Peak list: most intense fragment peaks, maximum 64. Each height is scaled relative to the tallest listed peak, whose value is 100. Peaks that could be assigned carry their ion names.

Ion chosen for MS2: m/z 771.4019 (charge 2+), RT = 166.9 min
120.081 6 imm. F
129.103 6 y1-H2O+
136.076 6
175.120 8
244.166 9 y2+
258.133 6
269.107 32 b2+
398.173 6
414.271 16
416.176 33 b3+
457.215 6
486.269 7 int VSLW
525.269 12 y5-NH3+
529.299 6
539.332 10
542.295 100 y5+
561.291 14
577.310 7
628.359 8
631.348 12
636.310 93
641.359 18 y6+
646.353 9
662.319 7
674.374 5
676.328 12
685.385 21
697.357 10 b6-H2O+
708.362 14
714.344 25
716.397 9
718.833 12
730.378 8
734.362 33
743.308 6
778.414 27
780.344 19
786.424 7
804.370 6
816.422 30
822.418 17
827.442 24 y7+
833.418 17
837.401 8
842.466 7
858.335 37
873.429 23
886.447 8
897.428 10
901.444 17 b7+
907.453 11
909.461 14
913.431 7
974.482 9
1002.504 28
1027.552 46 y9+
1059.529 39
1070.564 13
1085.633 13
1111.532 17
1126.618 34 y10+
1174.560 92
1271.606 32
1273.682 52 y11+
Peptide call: MHFVSLWVPNSPK
Posterior probability: 99%
Chemical formula: C73H108N18O17S; Calculated mass: 1540.7861 Da; Precursor error: +2.1 ppm; Intensity explained: 32%; Bond coverage: 7 of 12; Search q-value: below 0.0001; Protein: Nuclease and tudor domain-containing protein (BN1205_035920, B9PNS2); Protein positions: 429-441; Species: Toxoplasma gondii; Precursor neutral mass: 1540.789 Da

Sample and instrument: The study covers Homo sapiens and Toxoplasma gondii RH. The sample: strain: RH AP2XII-1 mAID / AP2XI-2 mAID; material: infected human foreskin fibroblast cells; genotype: AP2XII-1 and AP2XI-2 conditional double knockdown (auxin-inducible degron); treatment: indole-3-acetic acid (AP2 depletion); time: 48 h; medium: DMEM with 10% fetal bovine serum. The proteins underwent trypsin digestion. Measured on Q Exactive HF.